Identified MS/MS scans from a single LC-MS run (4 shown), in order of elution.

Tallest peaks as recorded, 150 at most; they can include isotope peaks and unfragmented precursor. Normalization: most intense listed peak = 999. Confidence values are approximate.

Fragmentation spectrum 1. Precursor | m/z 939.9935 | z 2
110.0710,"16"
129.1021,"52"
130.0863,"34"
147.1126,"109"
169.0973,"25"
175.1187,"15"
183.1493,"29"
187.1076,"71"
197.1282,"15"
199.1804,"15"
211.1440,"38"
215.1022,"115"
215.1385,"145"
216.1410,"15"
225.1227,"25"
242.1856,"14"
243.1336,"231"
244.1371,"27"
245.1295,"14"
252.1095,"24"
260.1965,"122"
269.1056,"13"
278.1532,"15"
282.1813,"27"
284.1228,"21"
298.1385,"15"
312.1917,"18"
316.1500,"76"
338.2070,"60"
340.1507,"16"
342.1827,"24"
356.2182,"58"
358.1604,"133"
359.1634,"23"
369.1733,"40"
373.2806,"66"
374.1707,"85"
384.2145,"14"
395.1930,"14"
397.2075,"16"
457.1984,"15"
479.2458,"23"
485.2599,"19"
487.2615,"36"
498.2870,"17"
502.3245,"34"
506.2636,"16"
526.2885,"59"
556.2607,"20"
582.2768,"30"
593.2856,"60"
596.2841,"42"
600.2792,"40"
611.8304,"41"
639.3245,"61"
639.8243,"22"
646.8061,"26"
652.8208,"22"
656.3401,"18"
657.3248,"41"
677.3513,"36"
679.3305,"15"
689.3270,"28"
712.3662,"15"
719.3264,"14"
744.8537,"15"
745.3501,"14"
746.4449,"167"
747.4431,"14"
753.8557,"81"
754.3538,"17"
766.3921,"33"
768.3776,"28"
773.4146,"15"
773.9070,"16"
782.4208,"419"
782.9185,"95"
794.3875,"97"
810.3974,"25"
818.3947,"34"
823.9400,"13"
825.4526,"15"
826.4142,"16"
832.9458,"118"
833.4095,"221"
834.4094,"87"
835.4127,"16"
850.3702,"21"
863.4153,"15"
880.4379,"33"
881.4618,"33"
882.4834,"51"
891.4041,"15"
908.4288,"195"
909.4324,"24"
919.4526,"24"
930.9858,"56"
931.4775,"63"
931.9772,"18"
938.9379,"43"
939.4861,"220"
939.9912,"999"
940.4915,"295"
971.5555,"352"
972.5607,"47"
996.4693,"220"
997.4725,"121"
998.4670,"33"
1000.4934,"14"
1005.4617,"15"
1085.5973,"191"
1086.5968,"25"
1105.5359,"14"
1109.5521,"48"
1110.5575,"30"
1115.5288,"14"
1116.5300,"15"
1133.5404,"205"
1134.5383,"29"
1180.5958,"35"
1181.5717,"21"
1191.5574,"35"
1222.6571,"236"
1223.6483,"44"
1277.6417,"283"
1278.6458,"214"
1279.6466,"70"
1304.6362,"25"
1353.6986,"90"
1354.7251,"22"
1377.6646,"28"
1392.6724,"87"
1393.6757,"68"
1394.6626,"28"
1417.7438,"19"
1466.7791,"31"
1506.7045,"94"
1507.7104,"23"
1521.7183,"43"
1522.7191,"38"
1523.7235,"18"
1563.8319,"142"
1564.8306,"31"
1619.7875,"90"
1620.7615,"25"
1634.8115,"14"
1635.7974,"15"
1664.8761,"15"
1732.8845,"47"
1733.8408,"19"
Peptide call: DVTPLMHNPQPFEILK
Assignment confidence: secure
Elemental formula: C86H135N21O24S
Explained intensity: 60%
Neutral mass: 1877.972 Da
Peak assignments:
y1 147.1126
y2 260.1965
y3 373.2806
y4 502.3245
y6 746.4449
y8 971.5555
y9 1085.5973
y10 1222.6571
y10²⁺ 611.8304
y11 1353.6986
y11²⁺ 677.3513
y12 1466.7791
y13 1563.8319
y13²⁺ 782.4208
y14 1664.8761
y14²⁺ 832.9458
y15²⁺ 882.4834
b2 215.1022
b3 316.1500
b5 526.2885
b6 657.3248
b7 794.3875
b8 908.4288
b10 1133.5404
b12 1377.6646
b13 1506.7045
b13²⁺ 753.8557
b14 1619.7875
b14²⁺ 810.3974
b15 1732.8845
y1-H2O 129.1021
y1-NH3 130.0863
y2-H2O 242.1856
y13-H2O²⁺ 773.4146
y13-NH3²⁺ 773.9070
y14-H2O²⁺ 823.9400
b3-H2O 298.1385
b4-H2O 395.1930
b8-NH3 891.4041
b10-H2O 1115.5288
b13-H2O²⁺ 744.8537
a2 187.1076
a7 766.3921
a8 880.4379
precursor-H2O²⁺ 930.9858
precursor²⁺ 939.9912
internal PL-CO 183.1493
internal PL 211.1440
internal LM 245.1295
internal HN 252.1095
internal MH 269.1056
internal TPL 312.1917
internal PLM 342.1827
internal PFE 374.1707
internal PLMH 479.2458
internal PLMHN 593.2856
internal PQPFEI 712.3662
immonium H 110.0710
b13-H2O²⁺ iso1 745.3501
y6 iso1 747.4431
b13²⁺ iso1 754.3538
y13²⁺ iso1 782.9185
b8 iso1 909.4324
precursor²⁺ iso1 940.4915
y8 iso1 972.5607
y9 iso1 1086.5968
b10-H2O iso1 1116.5300
b10 iso1 1134.5383
b13 iso1 1507.7104
y13 iso1 1564.8306
Probable second peptide in the scan: EILEDPAIYPTEEVMK (2+), giving b2 243.1336, y2 278.1532, b3 356.2182, b4 485.2599, y4 506.2636, b7 768.3776, y7 833.4095, b8 881.4618, y8 996.4693, y9 1109.5521, y10 1180.5958, y11 1277.6417, y12 1392.6724, y13 1521.7183

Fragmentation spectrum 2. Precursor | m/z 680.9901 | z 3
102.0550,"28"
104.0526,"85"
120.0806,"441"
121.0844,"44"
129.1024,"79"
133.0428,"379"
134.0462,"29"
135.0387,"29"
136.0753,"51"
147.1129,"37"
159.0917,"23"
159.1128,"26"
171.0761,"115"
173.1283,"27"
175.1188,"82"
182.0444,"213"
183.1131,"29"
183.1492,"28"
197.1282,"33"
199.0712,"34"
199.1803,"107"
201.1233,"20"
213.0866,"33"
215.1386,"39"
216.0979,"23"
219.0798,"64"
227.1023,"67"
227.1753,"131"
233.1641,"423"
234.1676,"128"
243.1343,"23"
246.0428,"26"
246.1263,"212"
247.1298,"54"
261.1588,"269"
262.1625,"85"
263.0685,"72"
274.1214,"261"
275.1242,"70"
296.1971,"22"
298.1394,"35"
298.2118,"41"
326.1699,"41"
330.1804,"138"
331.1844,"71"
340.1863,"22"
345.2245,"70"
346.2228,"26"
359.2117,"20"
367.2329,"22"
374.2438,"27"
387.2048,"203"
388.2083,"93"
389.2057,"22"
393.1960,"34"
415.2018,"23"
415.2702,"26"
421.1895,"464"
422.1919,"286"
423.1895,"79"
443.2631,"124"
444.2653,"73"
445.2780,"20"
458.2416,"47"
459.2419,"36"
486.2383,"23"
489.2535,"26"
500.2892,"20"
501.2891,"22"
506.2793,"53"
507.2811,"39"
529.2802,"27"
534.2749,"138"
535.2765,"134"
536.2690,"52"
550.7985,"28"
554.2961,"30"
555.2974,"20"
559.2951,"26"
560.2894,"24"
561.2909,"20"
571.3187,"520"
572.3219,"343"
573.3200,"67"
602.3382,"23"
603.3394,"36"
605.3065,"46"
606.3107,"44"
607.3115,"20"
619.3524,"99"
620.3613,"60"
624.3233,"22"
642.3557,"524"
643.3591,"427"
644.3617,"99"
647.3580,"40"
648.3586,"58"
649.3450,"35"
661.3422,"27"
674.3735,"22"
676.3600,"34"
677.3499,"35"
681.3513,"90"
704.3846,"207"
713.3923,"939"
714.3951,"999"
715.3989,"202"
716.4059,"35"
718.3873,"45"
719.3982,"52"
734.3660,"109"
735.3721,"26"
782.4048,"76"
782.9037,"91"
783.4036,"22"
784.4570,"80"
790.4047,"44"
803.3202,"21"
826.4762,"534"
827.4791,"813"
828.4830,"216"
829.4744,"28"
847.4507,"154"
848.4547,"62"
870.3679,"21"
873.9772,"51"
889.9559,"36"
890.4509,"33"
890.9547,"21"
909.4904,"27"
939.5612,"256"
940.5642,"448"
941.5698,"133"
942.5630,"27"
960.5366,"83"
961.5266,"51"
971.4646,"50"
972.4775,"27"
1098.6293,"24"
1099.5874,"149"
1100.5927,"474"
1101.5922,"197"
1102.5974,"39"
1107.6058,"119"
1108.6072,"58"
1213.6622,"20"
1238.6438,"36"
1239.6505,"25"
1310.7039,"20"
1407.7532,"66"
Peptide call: DM[Oxidation]GGTPDLMFIIDTNKEK
Assignment confidence: probable
Elemental formula: C87H141N21O31S2
Explained intensity: 11%
Neutral mass: 2039.948 Da
Peak assignments:
y1 147.1129
y6 734.3660
y7 847.4507
y8 960.5366
y9 1107.6058
y9²⁺ 554.2961
y10 1238.6438
y11²⁺ 676.3600
y13²⁺ 782.4048
y16²⁺ 889.9559
b2 263.0685
b8 803.3202
y1-H2O 129.1024
y4-H2O 500.2892
b2-CH4SO 199.0712
b9-CH4SO 870.3679
immonium E 102.0550
immonium M 104.0526
immonium F 120.0806
immonium F iso1 121.0844
y6 iso1 735.3721
y13²⁺ iso1 782.9037
y13²⁺ iso2 783.4036
y7 iso1 848.4547
y16²⁺ iso1 890.4509
y16²⁺ iso2 890.9547
y9 iso1 1108.6072
y10 iso1 1239.6505
Probable second peptide in the scan: FLC[Carbamidomethyl]LLAAPEGIR (2+), giving y1 175.1188, b2 261.1588, y3 345.2245, b3 421.1895, b4 534.2749, y5 571.3187, y6 642.3557, b5 647.3580, y7 713.3923, y8 826.4762, y9 939.5612, y10 1099.5874

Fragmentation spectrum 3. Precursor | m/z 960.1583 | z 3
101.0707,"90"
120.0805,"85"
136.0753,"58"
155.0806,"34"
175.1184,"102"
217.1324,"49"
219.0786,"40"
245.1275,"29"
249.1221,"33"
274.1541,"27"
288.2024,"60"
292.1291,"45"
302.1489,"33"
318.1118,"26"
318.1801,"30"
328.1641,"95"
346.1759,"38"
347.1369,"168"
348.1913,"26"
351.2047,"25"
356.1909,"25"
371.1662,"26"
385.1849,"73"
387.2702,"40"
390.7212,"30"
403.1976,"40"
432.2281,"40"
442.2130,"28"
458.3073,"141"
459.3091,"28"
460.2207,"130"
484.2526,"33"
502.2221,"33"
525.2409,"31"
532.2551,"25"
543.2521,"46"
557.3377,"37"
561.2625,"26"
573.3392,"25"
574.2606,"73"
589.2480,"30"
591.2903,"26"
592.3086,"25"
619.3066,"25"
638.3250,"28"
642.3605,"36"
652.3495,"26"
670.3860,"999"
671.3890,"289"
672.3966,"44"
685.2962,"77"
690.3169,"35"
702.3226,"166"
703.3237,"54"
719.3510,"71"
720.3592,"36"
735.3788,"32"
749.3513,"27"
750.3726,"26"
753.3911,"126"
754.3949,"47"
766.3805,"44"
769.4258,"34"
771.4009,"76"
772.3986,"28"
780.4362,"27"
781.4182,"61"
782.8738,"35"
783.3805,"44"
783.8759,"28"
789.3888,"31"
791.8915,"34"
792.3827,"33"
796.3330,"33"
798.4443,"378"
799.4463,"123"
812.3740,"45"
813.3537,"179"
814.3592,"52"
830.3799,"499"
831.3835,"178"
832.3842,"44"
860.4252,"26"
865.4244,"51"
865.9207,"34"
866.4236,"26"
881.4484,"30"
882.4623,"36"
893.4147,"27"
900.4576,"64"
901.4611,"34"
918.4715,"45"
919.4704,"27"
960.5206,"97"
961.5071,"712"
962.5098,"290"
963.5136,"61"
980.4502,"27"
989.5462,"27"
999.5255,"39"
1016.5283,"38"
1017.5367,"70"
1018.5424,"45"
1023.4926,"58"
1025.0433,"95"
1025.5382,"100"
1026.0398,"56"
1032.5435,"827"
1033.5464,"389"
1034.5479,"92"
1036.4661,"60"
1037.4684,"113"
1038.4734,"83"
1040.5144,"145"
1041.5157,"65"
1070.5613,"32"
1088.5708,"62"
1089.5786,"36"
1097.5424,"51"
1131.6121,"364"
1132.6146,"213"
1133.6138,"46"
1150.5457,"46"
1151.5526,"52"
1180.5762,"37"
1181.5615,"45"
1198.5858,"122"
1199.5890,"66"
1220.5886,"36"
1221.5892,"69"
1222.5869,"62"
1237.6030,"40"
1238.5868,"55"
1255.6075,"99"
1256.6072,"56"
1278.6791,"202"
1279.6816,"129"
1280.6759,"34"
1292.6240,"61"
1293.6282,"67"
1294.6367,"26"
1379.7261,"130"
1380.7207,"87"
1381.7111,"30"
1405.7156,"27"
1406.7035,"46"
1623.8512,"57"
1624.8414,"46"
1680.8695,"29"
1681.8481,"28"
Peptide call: M[Oxidation]AQLNQQPLGTGPFTFVAYQPDAVIR
Assignment confidence: secure
Elemental formula: C130H200N34O38S
Explained intensity: 69%
Neutral mass: 2877.453 Da
Peak assignments:
y1 175.1184
y2 288.2024
y3 387.2702
y4 458.3073
y5 573.3392
y6 670.3860
y7 798.4443
y9 1032.5435
y10 1131.6121
y11 1278.6791
y12 1379.7261
y14 1623.8512
y15 1680.8695
y19²⁺ 1025.0433
b2 219.0786
b3 347.1369
b4 460.2207
b5 574.2606
b6 702.3226
b7 830.3799
b9 1040.5144
b10 1097.5424
b11 1198.5858
b12 1255.6075
y7-H2O 780.4362
y7-NH3 781.4182
y7-H2O²⁺ 390.7212
y16-H2O²⁺ 882.4623
y19-NH3²⁺ 1016.5283
b2-CH4SO 155.0806
b4-H2O 442.2130
b6-CH4SO 638.3250
b6-NH3 685.2962
b7-CH4SO 766.3805
b7-H2O 812.3740
b7-NH3 813.3537
b9-NH3 1023.4926
b10-CH4SO 1033.5464
b11-H2O 1180.5762
b11-NH3 1181.5615
b12-H2O 1237.6030
b12-NH3 1238.5868
a4 432.2281
internal PF-CO 217.1324
internal PF 245.1275
internal FT 249.1221
internal YQ 292.1291
internal GPF 302.1489
internal FVA 318.1801
internal PFT-H2O 328.1641
internal PFT 346.1759
internal TFV 348.1913
internal QLN 356.1909
internal NQQ 371.1662
internal TGPF 403.1976
internal QLNQ 484.2526
internal PFTFV 592.3086
immonium Q 101.0707
immonium F 120.0805
immonium Y 136.0753
y4 iso1 459.3091
y6 iso1 671.3890
y6 iso2 672.3966
b6 iso1 703.3237
y7 iso1 799.4463
b7-NH3 iso1 814.3592
b7 iso1 831.3835
b7 iso2 832.3842
y19²⁺ iso1 1025.5382
y19²⁺ iso2 1026.0398
b10-CH4SO iso1 1034.5479
b9 iso1 1041.5157
y10 iso1 1132.6146
y10 iso2 1133.6138
b11 iso1 1199.5890
b12 iso1 1256.6072
y11 iso1 1279.6816
y11 iso2 1280.6759
y12 iso1 1380.7207
y14 iso1 1624.8414

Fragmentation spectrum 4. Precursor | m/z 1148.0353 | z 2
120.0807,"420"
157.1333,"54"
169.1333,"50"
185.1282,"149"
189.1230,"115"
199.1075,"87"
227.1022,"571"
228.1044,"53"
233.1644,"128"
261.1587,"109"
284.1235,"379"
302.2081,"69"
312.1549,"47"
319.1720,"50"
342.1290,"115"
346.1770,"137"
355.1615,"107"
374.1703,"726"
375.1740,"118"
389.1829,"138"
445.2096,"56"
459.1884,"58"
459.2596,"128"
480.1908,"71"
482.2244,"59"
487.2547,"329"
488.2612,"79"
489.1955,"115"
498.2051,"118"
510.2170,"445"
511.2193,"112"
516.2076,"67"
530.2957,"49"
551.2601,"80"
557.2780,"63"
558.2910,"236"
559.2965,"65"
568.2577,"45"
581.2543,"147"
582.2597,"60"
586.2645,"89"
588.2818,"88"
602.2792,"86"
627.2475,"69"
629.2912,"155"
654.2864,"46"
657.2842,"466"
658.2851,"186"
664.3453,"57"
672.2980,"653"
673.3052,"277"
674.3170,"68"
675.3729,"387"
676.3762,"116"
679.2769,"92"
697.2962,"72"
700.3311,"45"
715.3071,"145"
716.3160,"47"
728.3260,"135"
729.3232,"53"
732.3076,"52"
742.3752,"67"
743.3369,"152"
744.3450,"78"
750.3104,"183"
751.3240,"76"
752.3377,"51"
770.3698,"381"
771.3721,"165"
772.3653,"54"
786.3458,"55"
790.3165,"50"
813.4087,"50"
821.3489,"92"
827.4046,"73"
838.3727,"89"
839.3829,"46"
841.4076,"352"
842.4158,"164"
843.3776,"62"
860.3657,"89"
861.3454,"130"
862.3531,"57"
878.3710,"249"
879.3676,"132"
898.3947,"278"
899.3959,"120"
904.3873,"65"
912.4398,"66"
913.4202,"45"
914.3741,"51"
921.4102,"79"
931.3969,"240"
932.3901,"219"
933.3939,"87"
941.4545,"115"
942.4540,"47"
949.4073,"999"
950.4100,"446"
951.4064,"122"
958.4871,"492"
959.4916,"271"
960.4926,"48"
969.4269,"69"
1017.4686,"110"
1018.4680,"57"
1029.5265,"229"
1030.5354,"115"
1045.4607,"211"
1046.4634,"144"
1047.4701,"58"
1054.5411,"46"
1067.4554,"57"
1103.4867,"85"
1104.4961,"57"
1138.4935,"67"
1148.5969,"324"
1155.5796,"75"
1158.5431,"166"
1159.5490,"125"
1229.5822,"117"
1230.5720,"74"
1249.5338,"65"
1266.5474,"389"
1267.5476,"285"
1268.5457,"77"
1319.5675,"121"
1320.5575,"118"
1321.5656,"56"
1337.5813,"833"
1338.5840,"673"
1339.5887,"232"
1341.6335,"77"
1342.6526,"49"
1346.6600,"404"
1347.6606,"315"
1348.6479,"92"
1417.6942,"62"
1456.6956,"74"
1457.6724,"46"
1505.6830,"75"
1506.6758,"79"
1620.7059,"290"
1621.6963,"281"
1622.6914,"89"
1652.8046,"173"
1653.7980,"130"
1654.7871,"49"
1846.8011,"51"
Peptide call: AQGPTMEYAPGYAPADPEFIAV
Assignment confidence: secure
Elemental formula: C105H151N23O33S
Explained intensity: 57%
Neutral mass: 2294.056 Da
Peak assignments:
y2 189.1230
y3 302.2081
y6 675.3729
y9 958.4871
y10 1029.5265
y13 1346.6600
y14 1417.6942
b6 586.2645
b7 715.3071
b8 878.3710
b9 949.4073
b11 1103.4867
b12 1266.5474
b13 1337.5813
b15 1505.6830
b16 1620.7059
b18 1846.8011
b6-H2O 568.2577
b7-H2O 697.2962
b8-H2O 860.3657
b8-NH3 861.3454
b9-H2O 931.3969
b13-H2O 1319.5675
a9 921.4102
internal PAD 284.1235
internal DPE 342.1290
internal APAD 355.1615
internal PEF 374.1703
internal YAPG 389.1829
internal PTME 459.1884
internal PEFI 487.2547
internal DPEF 489.1955
internal PADPE 510.2170
internal PEFIA 558.2910
internal PADPEF 657.2842
immonium F 120.0807
internal PEF iso1 375.1740
internal PEFI iso1 488.2612
internal PADPE iso1 511.2193
internal PEFIA iso1 559.2965
internal PADPEF iso1 658.2851
y6 iso1 676.3762
b7 iso1 716.3160
b8-NH3 iso1 862.3531
b8 iso1 879.3676
b9 iso1 950.4100
b9 iso2 951.4064
y9 iso1 959.4916
y9 iso2 960.4926
y10 iso1 1030.5354
b11 iso1 1104.4961
b12 iso1 1267.5476
b12 iso2 1268.5457
b13 iso1 1338.5840
b13 iso2 1339.5887
y13 iso1 1347.6606
b15 iso1 1506.6758
b16 iso1 1621.6963
b16 iso2 1622.6914

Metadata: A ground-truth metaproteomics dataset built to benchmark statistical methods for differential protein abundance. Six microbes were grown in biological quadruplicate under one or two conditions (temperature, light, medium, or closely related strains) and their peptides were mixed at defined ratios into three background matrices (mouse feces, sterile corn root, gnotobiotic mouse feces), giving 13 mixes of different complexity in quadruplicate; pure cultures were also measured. The digestion used trypsin. Peptides were fragmented with HCD and the spectra were recorded on Orbitrap Exploris 480.